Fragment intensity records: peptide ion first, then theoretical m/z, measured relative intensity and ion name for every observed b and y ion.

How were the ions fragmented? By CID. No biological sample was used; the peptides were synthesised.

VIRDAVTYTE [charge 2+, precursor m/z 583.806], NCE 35
m=213.160;h=0.03 b2
m=249.108;h=0.68 y2
m=369.261;h=0.09 b3
m=412.171;h=0.38 y3
m=459.756;h=0.14 b8^2
m=477.730;h=0.01 y8^2
m=484.288;h=0.03 b4
m=510.280;h=1.00 b9^2
m=513.219;h=0.58 y4
m=534.272;h=0.02 y9^2
m=555.325;h=0.11 b5
m=612.288;h=0.04 y5
m=654.393;h=0.94 b6
m=755.441;h=0.51 b7
m=798.352;h=0.07 y7
m=918.504;h=0.98 b8
m=954.453;h=0.08 y8
m=1019.552;h=0.32 b9

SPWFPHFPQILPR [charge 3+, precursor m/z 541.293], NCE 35
m=175.119;h=0.02 y1
m=185.092;h=0.07 b2
m=249.674;h=0.02 y4^2
m=272.172;h=0.05 y2
m=313.703;h=0.03 y5^2
m=362.229;h=0.55 y6^2
m=371.171;h=0.14 b3
m=376.679;h=0.13 b6^2
m=385.256;h=0.09 y3
m=435.763;h=0.26 y7^2
m=450.214;h=0.15 b7^2
m=498.340;h=0.29 y4
m=504.293;h=0.34 y8^2
m=518.240;h=0.31 b4
m=552.819;h=0.74 y9^2
m=562.769;h=0.05 b9^2
m=615.293;h=0.04 b5
m=619.311;h=0.07 b10^2
m=626.398;h=0.52 y5
m=675.853;h=0.08 b11^2
m=719.393;h=1.00 y11^2
m=723.451;h=0.39 y6
m=724.380;h=0.17 b12^2
m=752.352;h=0.11 b6
m=767.919;h=0.05 y12^2
m=870.520;h=0.09 y7
m=899.420;h=0.16 b7

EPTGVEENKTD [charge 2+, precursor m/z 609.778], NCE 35
m=227.103;h=0.02 b2
m=235.092;h=0.15 y2
m=328.150;h=0.01 b3
m=363.187;h=0.10 y3
m=368.161;h=0.09 y6^2
m=385.172;h=0.02 b4
m=417.696;h=0.03 y7^2
m=446.206;h=0.01 y8^2
m=477.230;h=0.22 y4
m=484.240;h=0.25 b5
m=492.735;h=0.04 b9^2
m=496.730;h=0.23 y9^2
m=543.259;h=0.53 b10^2
m=545.257;h=0.13 y10^2
m=735.316;h=1.00 y6
m=742.325;h=0.06 b7
m=834.384;h=0.09 y7
m=856.368;h=0.05 b8
m=891.405;h=0.18 y8
m=984.463;h=0.09 b9
m=992.453;h=0.04 y9
m=1085.511;h=0.01 b10
m=1089.506;h=0.03 y10

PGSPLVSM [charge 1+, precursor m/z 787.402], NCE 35
m=242.114;h=0.04 b3
m=336.159;h=0.03 y3
m=339.166;h=0.04 b4
m=449.243;h=0.02 y4
m=452.250;h=0.32 b5
m=546.296;h=0.48 y5
m=551.319;h=1.00 b6
m=633.328;h=0.08 y6
m=638.351;h=0.35 b7
m=690.349;h=0.02 y7

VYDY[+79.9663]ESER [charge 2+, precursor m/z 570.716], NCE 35
m=175.119;h=0.01 y1
m=263.139;h=0.14 b2
m=304.162;h=0.02 y2
m=378.166;h=0.07 b3
m=391.194;h=0.05 y3
m=439.650;h=0.02 y6^2
m=520.236;h=0.06 y4
m=521.182;h=0.36 y7^2
m=621.196;h=0.03 b4
m=750.238;h=0.02 b5
m=763.266;h=0.15 y5
m=878.293;h=1.00 y6
m=966.313;h=0.02 b7
m=1041.356;h=0.09 y7

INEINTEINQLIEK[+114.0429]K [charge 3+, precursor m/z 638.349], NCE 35
m=228.134;h=0.08 b2
m=316.192;h=0.06 y4^2
m=357.177;h=0.12 b3
m=372.734;h=0.03 y5^2
m=389.251;h=0.10 y2
m=436.764;h=0.02 y6^2
m=470.261;h=0.05 b4
m=493.785;h=0.07 y7^2
m=518.293;h=0.19 y3
m=550.327;h=0.10 y8^2
m=584.304;h=0.04 b5
m=614.848;h=0.14 y9^2
m=631.377;h=0.21 y4
m=665.372;h=0.06 y10^2
m=685.352;h=0.01 b6
m=722.394;h=0.33 y11^2
m=744.461;h=0.10 y5
m=778.936;h=0.29 y12^2
m=814.394;h=0.04 b7
m=843.457;h=1.00 y13^2
m=872.520;h=0.02 y6
m=883.968;h=0.03 b14^2
m=900.479;h=0.57 y14^2
m=927.478;h=0.02 b8
m=986.563;h=0.03 y7
m=1041.521;h=0.01 b9
m=1169.580;h=0.04 b10

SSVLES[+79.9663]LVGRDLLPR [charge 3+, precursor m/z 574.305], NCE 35
m=175.119;h=0.04 y1
m=272.172;h=0.13 y2
m=274.140;h=0.10 b3
m=385.256;h=0.70 y3
m=387.224;h=0.09 b4
m=413.748;h=1.00 y7^2
m=463.283;h=0.20 y8^2
m=498.340;h=0.16 y4
m=516.266;h=0.65 b5
m=519.825;h=0.08 y9^2
m=554.774;h=0.25 b10^2
m=603.324;h=0.33 y10^2
m=612.287;h=0.53 b11^2
m=613.367;h=0.15 y5
m=667.845;h=0.40 y11^2
m=668.829;h=0.28 b12^2
m=724.387;h=0.91 y12^2
m=725.371;h=0.99 b13^2
m=769.468;h=0.02 y6
m=773.921;h=0.74 y13^2
m=796.349;h=0.02 b7
m=817.437;h=0.02 y14^2
m=895.417;h=0.06 b8
m=952.439;h=0.01 b9
m=1223.567;h=0.05 b11

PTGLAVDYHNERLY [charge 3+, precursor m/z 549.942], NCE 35
m=182.081;h=0.01 y1
m=199.108;h=0.02 b2
m=256.129;h=0.02 b3
m=369.213;h=0.02 b4
m=451.266;h=0.02 y3
m=555.254;h=0.07 y8^2
m=580.309;h=0.03 y4
m=640.307;h=0.15 y10^2
m=654.346;h=0.15 b7
m=677.331;h=0.02 b12^2
m=694.352;h=0.21 y5
m=696.849;h=0.05 y11^2
m=725.360;h=1.00 y12^2
m=733.873;h=0.03 b13^2
m=775.884;h=0.31 y13^2
m=817.409;h=0.01 b8
m=831.411;h=0.06 y6
m=994.474;h=0.05 y7
m=1109.501;h=0.05 y8